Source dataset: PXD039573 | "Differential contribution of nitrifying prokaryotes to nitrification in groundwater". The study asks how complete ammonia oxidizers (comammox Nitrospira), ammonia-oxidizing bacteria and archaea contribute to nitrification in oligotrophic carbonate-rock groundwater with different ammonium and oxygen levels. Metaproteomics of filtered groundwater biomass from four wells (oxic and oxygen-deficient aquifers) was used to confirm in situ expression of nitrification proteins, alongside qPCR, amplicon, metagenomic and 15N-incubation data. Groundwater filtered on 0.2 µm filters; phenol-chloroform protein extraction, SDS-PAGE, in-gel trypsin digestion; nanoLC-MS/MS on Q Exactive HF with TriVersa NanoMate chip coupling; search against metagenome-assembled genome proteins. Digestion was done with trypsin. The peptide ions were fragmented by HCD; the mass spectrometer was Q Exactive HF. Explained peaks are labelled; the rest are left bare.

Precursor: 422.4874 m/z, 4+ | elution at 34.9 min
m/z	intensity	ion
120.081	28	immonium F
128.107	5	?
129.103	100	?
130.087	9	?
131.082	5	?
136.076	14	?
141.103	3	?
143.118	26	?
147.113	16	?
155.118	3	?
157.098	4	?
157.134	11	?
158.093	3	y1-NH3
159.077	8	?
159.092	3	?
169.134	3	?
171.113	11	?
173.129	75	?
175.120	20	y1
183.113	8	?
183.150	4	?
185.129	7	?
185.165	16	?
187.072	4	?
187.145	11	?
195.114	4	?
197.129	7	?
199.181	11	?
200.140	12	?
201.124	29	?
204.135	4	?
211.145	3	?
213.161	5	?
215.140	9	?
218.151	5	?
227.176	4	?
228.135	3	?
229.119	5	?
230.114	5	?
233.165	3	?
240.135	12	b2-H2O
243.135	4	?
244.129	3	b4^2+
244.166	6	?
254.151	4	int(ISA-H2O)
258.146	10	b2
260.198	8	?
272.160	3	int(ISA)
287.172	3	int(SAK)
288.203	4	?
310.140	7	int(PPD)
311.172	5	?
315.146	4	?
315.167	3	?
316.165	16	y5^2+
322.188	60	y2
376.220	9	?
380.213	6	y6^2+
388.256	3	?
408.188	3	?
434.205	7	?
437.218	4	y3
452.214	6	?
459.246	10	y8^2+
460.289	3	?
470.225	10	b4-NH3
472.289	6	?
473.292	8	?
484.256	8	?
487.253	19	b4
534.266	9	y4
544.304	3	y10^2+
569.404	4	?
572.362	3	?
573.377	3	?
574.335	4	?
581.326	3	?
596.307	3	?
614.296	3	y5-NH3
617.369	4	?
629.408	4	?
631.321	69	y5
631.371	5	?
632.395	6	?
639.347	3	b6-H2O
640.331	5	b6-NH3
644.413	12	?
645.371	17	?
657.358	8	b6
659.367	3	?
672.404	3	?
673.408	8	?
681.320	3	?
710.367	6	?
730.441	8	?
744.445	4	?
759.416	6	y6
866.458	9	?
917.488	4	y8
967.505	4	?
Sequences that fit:
1. KETQLGISAKPPDFR (99%)
Formula: C75H123N21O23; Monoisotopic mass: 1685.9101 Da; Precursor mass error: +6.2 ppm; Precursor neutral mass: 1685.920 Da; Stretches of unproven order: K1-E2, T3-Q4, S8-A9